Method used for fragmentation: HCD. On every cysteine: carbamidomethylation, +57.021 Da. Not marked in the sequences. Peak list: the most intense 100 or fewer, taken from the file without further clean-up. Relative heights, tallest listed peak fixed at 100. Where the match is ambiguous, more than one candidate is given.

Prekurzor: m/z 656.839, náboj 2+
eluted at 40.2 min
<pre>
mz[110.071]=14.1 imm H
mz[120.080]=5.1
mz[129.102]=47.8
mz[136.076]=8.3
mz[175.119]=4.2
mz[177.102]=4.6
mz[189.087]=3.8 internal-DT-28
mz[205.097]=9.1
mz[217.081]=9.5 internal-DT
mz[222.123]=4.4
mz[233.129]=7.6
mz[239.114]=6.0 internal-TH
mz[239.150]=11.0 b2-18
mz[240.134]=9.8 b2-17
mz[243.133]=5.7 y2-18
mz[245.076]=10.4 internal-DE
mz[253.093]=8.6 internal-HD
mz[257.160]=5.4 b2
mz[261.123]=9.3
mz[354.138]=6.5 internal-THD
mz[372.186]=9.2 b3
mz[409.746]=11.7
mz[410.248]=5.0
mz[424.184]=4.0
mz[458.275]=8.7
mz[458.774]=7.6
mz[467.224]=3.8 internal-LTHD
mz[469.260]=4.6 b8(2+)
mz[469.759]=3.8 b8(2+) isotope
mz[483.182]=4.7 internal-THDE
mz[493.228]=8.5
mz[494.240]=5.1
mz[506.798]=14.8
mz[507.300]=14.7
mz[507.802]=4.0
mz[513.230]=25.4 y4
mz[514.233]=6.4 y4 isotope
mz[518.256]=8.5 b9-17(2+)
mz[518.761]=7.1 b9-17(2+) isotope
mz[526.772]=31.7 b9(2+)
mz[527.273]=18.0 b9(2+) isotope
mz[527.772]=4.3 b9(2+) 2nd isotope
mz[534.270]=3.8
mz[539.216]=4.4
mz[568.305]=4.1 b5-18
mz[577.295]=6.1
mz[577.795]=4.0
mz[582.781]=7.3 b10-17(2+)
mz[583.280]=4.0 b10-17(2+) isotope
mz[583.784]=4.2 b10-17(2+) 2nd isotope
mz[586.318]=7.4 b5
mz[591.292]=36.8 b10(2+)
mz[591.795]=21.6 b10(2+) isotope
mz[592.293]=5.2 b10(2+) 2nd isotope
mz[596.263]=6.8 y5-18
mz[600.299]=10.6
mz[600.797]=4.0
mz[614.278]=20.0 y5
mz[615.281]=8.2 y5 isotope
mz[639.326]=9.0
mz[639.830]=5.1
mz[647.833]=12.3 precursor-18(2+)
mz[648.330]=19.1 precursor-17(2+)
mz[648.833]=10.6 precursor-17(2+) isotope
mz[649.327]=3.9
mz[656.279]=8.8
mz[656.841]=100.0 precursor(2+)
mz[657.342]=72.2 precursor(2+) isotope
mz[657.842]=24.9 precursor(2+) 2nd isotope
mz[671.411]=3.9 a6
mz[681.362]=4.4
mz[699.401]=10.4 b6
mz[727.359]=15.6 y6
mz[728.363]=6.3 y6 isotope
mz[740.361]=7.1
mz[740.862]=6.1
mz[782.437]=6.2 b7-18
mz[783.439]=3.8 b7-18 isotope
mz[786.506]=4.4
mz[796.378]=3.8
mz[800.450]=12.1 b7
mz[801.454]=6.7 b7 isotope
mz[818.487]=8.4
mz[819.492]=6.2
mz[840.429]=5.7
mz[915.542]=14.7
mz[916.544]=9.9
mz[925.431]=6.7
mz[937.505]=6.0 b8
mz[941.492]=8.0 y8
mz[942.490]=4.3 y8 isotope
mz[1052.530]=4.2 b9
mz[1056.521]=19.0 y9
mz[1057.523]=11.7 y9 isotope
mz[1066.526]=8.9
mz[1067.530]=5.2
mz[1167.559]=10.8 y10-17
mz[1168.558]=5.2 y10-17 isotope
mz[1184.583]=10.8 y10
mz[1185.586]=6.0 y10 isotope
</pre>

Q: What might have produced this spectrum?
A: KQDTILTHDEL - 99%

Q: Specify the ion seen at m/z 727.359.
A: m/z 727.359 is labelled y6, which refers to the last 6 residues (LTHDEL), charge 1+.